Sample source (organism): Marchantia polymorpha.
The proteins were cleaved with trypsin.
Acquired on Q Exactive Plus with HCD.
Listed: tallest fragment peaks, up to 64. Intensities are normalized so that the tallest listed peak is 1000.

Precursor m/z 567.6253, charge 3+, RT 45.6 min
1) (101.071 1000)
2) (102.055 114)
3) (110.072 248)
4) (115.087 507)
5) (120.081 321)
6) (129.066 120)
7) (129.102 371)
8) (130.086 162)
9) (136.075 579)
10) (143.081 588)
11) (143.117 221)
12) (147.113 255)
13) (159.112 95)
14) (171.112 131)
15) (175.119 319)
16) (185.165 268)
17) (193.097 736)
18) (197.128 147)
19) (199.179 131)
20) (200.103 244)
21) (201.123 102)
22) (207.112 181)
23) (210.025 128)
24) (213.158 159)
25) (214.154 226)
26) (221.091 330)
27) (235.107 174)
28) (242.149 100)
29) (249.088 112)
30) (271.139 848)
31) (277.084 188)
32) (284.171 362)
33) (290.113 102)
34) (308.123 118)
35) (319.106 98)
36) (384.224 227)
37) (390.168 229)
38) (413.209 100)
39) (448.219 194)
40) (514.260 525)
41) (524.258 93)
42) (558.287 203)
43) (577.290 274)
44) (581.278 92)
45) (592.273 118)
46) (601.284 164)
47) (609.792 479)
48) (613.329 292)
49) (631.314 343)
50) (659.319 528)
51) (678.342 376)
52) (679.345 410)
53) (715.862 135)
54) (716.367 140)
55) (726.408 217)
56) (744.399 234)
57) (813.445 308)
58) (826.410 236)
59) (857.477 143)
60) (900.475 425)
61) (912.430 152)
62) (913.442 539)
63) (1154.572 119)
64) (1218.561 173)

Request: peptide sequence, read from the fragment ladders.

The neutral mass of the precursor (m/z 567.6253, 3+) is 1699.854 Da.

Reading the y ions from the C-terminus, with water plus a proton (19.018) as the start:
y1 147.113: +128.095 = K
y2 284.171: +137.058 = H
y3 413.209: +129.038 = E
y4 514.260: +101.051 = T
y5 613.329: +99.069 = V
y6 726.408: +113.079 = L/I
y7 813.445: +87.037 = S
y8 900.475: +87.030 = S
y(n) 1218.561: +318.086 = an unread stretch
Final y -> MH+: 482.30 = an unread stretch

Series: b; read from: N-terminus; start: a proton (1.007):
b2 143.081: +142.074 = maybe A + A
b3 271.139: +128.058 = Q
b4 384.224: +113.085 = L/I

b 384.224 plus y 1218.561 differs from the neutral mass plus two protons by 99.08 = V

So far the sequence reads [142.074 Da]QLV[318.086 Da]SSLVTEHK, with masses in place of the unread parts. L is written for L/I.

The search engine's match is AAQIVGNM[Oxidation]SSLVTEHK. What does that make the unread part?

- AA: calculated 142.074, observed 142.074
- GNM[Oxidation]: calculated 318.100, observed 318.086
Calculated mass 1699.856 Da; observed 1699.854 Da.

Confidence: very strong
Fragment ions: 101.071 [immonium Q], 102.055 [immonium E], 110.072 [immonium H], 115.087 [a2], 129.102 [y1-H2O], 130.086 [y1-NH3], 143.081 [b2], 147.113 [y1], 185.165 [int IV-CO], 200.103 [int AQ], 201.123 [int SL], 207.112 [y3++], 213.158 [int IV], 214.154 [int QI-CO], 242.149 [int QI], 271.139 [b3], 284.171 [y2], 319.106 [int GNM[Oxidation]], 384.224 [b4], 413.209 [y3], 514.260 [y4], 524.258 [y9++], 581.278 [y10++], 601.284 [y11-NH3++], 609.792 [y11++], 613.329 [y5], 659.319 [y12++], 715.862 [y13++], 716.367 [y13++ isotope], 726.408 [y6], 813.445 [y7], 900.475 [y8], 1154.572 [y11-CH4SO], 1218.561 [y11]